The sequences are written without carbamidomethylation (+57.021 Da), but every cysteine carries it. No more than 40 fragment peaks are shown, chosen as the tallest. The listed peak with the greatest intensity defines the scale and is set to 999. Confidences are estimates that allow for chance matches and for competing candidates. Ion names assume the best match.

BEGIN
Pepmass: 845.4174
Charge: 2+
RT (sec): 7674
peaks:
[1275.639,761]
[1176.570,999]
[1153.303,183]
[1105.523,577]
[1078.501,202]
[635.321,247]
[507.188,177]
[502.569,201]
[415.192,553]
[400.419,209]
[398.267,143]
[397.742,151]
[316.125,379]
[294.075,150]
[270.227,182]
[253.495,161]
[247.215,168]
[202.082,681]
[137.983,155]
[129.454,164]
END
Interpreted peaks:
y5: 635.321
y11: 1105.523
y12 +A: 1176.570
y13 +V: 1275.639
b2 +NS: 202.082
b3 +N: 316.125
b4 +V: 415.192
Top hit: NSNVVAGGGAIDMELSR
ID confidence: 0.90
Monoisotopic mass: 1688.8152 Da | Precursor mass error: +3.0 ppm | Cleavages seen: 6 of 16 | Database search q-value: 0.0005 | Order taken from the database: N1-S2, G7-D12, M13-R17

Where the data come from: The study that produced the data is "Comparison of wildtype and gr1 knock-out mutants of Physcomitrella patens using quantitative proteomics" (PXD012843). Material from Physcomitrium patens was analysed. Proteins were proteolysed with trypsin. Mass spectrometer Q Exactive, fragmentation HCD.